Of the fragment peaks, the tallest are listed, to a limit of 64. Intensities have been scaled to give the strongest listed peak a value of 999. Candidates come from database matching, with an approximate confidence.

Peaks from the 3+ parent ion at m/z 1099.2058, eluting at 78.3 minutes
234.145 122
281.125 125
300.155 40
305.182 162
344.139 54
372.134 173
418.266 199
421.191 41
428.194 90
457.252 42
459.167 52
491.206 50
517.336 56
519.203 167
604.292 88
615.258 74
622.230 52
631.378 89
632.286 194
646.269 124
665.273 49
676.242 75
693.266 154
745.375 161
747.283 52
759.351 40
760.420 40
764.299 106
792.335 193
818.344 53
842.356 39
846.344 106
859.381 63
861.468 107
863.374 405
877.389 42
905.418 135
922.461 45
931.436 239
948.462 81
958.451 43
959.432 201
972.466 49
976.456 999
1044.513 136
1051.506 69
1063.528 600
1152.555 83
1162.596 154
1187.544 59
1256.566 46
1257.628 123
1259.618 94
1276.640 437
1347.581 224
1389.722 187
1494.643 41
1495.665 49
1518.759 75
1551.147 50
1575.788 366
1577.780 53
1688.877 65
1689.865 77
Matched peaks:
234.145,y2+ +SK
305.182,y3+ +A
418.266,y4+ +I
517.336,y5+ +V
631.378,y6+ +N
760.420,y7+ +E
861.468,y8+ +T
1063.528,y10+ +SD
1162.596,y11+ +V
1276.640,y12+ +N
1389.722,y13+ +I
1518.759,y14+ +E
1575.788,y15+ +G
1688.877,y16+ +L
693.266,b6+
764.299,b7+ +A
863.374,b8+ +V
976.456,b9+ +I
1187.544,b11+ +PN
1347.581,b12+ +C[Carbamidomethyl]
1494.643,b13+ +F
1259.618,y12-NH3+
676.242,b6-NH3+
747.283,b7-NH3+
846.344,b8-NH3+
958.451,b9-H2O+
959.432,b9-NH3+
665.273,a6+
948.462,a9+
300.155,LGE internal
372.134,PNC[Carbamidomethyl] internal
421.191,C[Carbamidomethyl]FL internal
459.167,PSNC[Carbamidomethyl] internal
519.203,PNC[Carbamidomethyl]F internal
622.230,PSNC[Carbamidomethyl]Y internal
632.286,PNC[Carbamidomethyl]FL internal
745.375,PNC[Carbamidomethyl]FLL internal
Sequence: APSNC[Carbamidomethyl]YAVIPNC[Carbamidomethyl]FLLGEINVSDTENVIASK
How sure: 99%
Monoisotopic mass: 3294.5901 Da
Error: +1.7 ppm
Intensity explained: 74%
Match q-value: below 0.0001
Source protein: Dipeptidase (TPHV1_60002, A0A0B7GWI7)
Neutral mass: 3294.596 Da

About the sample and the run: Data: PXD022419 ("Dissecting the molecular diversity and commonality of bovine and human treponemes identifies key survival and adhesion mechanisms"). Experimental condition: organism: Treponema phagedenis; material: cell pellet. Proteins were cut into peptides with trypsin. Acquisition was done on Q Exactive.